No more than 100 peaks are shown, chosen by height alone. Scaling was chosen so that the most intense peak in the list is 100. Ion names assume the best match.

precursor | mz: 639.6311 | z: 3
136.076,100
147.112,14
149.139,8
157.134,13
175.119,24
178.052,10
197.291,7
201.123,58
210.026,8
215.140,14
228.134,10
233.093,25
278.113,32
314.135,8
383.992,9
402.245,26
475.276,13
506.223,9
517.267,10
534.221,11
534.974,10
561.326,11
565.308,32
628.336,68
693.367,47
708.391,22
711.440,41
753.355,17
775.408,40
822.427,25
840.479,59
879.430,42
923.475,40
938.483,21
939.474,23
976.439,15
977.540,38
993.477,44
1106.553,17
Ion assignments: 136.08 (imm Y); 175.12 (y1); 278.11 (b2); 314.14 (int PDT); 402.25 (y3); 534.22 (int PDTGY); 565.31 (y4); 693.37 (y5); 879.43 (y7); 976.44 (y8-NH3); 993.48 (y8); 1106.55 (y9)
Possible peptides:
- YNPDTGYLNGEQYNIR | 0.99
Modifications: none; Calculated mass: 1915.8701 Da; Mass error: +0.7 ppm; Matched intensity: 39%; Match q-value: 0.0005; Source protein: TonB-dependent Receptor Plug Domain (SAMN05444388_10978, A0A1M5S0F2); Protein positions: 346-361; Protein's organism: Flavobacterium johnsoniae; Order not shown by the fragments: Y1-N2, P3-Y7, G10-E11, N14-I15

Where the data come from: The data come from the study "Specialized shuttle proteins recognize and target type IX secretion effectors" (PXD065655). Species sampled: Flavobacterium johnsoniae. Sample conditions: strain: CJ1827 (streptomycin-resistant derivative of ATCC 17061); material: cell lysate; medium: Casitone Yeast Extract (CYE); extract: anti-GFP co-immunoprecipitation after DSSO cross-linking. Proteolysis: trypsin. The instrument used was Q Exactive Plus. Peaks come from MaxQuant's processed lists, in which most multiply charged fragments are given as 1+.